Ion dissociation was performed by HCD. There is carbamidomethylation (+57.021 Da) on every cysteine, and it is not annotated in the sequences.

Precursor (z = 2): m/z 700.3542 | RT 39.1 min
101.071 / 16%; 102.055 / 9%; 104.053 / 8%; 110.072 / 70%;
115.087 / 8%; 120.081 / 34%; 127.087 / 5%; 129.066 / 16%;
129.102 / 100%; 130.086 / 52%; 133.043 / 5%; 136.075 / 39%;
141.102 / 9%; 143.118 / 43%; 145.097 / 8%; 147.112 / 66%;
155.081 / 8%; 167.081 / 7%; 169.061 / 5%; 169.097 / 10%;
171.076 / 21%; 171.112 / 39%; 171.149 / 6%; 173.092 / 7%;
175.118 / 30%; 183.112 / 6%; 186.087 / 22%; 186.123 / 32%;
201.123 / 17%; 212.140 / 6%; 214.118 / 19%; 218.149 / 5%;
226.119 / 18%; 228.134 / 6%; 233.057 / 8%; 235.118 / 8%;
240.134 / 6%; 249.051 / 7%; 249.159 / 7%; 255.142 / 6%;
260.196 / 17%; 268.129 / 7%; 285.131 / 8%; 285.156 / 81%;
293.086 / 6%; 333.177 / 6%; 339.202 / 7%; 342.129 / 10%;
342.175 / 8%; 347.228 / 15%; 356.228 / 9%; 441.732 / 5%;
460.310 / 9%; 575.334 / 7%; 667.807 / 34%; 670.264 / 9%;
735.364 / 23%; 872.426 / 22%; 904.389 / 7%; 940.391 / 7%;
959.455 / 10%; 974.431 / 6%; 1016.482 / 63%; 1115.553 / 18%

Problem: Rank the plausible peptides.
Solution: VANVGSHCDLSLK
Match confidence: 99%
Other contenders: none found

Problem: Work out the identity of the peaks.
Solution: 129.10 [y1-H2O], 285.16 [b3], 110.07 [imm H], 147.11 [y1], 1016.48 [y9], 130.09 [y1-NH3], 143.12 [a2], 171.11 [b2], 186.12 [internal-NV-CO], 735.36 [y6], 186.09 [internal-AN], 872.43 [y7], 214.12 [internal-NV], 1115.55 [y10], 201.12 [internal-LS], 260.20 [y2], 347.23 [y3], 959.46 [y8], 460.31 [y4], 342.18 [internal-ANVG], 940.39 [b9], 268.13 [b3-NH3], 575.33 [y5], 333.18 [b7++], 183.11 [internal-LS-H2O], 133.04 [imm C(cam)]